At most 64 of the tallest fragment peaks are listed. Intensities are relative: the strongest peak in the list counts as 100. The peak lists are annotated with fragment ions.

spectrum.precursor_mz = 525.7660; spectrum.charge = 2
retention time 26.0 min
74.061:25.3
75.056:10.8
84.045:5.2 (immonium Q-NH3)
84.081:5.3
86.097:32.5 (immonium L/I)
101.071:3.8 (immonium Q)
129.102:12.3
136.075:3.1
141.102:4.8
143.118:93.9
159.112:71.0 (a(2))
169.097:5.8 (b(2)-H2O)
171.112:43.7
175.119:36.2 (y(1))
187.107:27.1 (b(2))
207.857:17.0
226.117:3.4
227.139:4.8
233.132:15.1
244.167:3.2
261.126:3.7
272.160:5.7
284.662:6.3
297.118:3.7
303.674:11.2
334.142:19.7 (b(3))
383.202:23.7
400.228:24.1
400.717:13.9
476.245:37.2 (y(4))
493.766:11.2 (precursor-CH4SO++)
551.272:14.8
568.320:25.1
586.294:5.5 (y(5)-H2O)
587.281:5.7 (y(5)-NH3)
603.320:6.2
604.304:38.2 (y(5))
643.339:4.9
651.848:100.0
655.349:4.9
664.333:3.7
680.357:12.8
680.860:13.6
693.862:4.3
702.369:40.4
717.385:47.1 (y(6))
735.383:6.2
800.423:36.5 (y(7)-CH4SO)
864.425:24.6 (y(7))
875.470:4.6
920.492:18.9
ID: SVM[+15.9949]LQSVDR
Certainty: 0.99
Could also be: none
Chemical formula: C42H75N13O16S | Calculated mass: 1049.5175 Da | Explained intensity: 41% | Cleavages seen: 5 of 8 | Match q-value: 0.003 | Residues the ladder does not order: S1-V2, S6-D8

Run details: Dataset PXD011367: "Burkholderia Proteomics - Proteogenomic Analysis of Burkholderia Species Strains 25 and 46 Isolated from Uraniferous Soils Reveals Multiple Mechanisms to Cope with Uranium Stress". Sample origin: Burkholderia sp. H5.7(2011). Sample details: strain: SRS-46; genome: SAMN08567954; material: cells; treatment: untreated (no uranium); dose: 0 µM uranium; time: 1 day; medium: 4 M medium with 0.04% yeast extract. Digestion enzyme: trypsin. MS instrument: Q Exactive.